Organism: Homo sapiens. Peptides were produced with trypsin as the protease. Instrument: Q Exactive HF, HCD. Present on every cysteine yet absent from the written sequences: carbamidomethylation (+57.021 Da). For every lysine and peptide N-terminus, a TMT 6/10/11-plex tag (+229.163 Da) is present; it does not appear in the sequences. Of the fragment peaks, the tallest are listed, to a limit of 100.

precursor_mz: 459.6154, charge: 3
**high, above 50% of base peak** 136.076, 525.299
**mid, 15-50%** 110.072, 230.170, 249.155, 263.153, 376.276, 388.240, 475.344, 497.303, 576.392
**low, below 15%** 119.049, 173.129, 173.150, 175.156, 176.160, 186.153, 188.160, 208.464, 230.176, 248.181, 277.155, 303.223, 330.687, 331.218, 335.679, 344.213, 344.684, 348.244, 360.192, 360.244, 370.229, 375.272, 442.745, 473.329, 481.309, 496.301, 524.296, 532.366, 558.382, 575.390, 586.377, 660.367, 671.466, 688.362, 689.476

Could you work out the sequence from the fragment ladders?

Precursor neutral mass is 1375.824 Da (m/z 459.6154, charge state 3+).

y fragments, read from the C-terminus, starting with one water and one proton (19.018):
y1 376.276: +357.258 = K(+229.16)
y2 475.344: +99.068 = V
y3 576.392: +101.048 = T
y4 689.476: +113.084 = L/I
Interval from the last y ion to the full peptide (MH+): 687.36 = unidentified residues

b-ion ladder, read starting at the N-terminus, from a single proton (1.007):
b1 331.218: +330.211 = T with the terminal +229.16
b2 388.240: +57.022 = G
b3 525.299: +137.059 = H
b4 688.362: +163.063 = Y

TGHYLTVK is the matched peptide, and its calculated mass is 1375.823 Da. Note that the steps do not separate L from I.

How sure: 0.99
What each peak is:
y1 376.276
y2 475.344
y3 576.392
y4 689.476
b1 331.218
b2 388.240
b3 525.299
b3++ 263.153
b4 688.362
b4++ 344.684
y3-H2O 558.382
y4-H2O 671.466
b2-H2O 370.229
b4-H2O++ 335.679
b6-H2O++ 442.745
a1 303.223
a2 360.244
a3 497.303
a4 660.367
int. YL 277.155
immonium H 110.072
immonium Y 136.076
intact tag 230.170